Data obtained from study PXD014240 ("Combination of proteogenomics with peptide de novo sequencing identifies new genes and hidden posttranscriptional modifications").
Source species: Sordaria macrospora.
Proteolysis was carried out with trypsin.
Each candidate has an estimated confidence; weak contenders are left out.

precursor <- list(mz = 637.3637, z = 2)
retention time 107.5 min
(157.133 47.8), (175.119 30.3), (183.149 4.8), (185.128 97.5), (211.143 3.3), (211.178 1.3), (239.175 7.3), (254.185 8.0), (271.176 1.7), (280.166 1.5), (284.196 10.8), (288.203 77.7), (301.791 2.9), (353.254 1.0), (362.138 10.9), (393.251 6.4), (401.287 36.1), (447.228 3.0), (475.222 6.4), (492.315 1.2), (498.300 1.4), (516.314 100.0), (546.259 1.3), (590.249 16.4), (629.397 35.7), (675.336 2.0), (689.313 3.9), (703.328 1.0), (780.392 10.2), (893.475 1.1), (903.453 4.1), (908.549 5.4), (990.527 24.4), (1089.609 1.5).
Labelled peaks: 175.119 y1, 288.203 y2, 401.287 y3, 516.314 y4, 629.397 y5, 780.392 y6, 893.475 y7, 990.527 y8, 185.128 b2, 284.196 b3, 271.176 y2-NH3, 498.300 y4-H2O, 157.133 a2, 183.149 int(PL-CO), 211.143 int(PL), 362.138 int(PLC(+47.98)), 475.222 int(PLC(+47.98)L), 590.249 int(PLC(+47.98)LD), 703.328 int(PLC(+47.98)LDI)
Rank 1: ALVPLC(+47.98)LDILR - 0.90
PTMs: trioxidation on C6 | Chemical formula: C56H100N14O17S | Calculated mass: 1272.7112 Da | Precursor error: +1.3 ppm | Share of listed intensity explained: 91% | Protein: SEC7 domain-containing protein (SMACR_09048, A0A8S8ZE57) | Species: Sordaria macrospora | Residues the ladder does not order: A1-L2